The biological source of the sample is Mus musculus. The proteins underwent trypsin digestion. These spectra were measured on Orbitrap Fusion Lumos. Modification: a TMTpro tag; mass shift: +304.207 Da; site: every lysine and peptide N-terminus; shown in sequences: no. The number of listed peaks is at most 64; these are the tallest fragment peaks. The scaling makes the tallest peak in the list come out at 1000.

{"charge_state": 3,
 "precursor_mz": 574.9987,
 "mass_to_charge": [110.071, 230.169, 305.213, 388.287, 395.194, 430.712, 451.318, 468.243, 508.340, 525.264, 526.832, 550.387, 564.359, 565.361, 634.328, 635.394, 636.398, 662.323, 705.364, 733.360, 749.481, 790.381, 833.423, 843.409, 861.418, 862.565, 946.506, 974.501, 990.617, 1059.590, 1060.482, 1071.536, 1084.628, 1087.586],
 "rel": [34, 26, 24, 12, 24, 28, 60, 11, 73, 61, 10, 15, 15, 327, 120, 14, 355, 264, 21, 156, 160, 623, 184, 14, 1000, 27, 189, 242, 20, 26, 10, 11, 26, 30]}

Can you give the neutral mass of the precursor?
The value is 1721.974 Da, the product of (m/z − 1.00728) and 3.

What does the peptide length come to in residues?
The peptide has 12 residues.

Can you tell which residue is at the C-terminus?
Lysine [K].

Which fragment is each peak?
451.318 -> y1, 508.340 -> y2, 565.361 -> y3, 636.398 -> y4, 749.481 -> y5, 862.565 -> y6, 990.617 -> y8, 468.243 -> b1, 525.264 -> b2, 662.323 -> b3, 733.360 -> b4, 790.381 -> b5, 861.418 -> b6, 974.501 -> b7, 1087.586 -> b8, 843.409 -> b6-18, 634.328 -> a3, 705.364 -> a4, 833.423 -> a6, 946.506 -> a7, 1059.590 -> a8, 110.071 -> imm H, 305.213 -> whole tag

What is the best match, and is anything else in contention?
#1 M[+31.9898]GHAGAIIAGGK	good, 90%

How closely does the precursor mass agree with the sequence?
Since the calculated m/z is 574.9987, the error works out to -0.1 ppm.

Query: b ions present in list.
b1, b2, b3, b4, b5, b6, b7 and b8.

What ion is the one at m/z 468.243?
Peak at m/z 468.243, assigned b1: the first residue (M), charge 1+.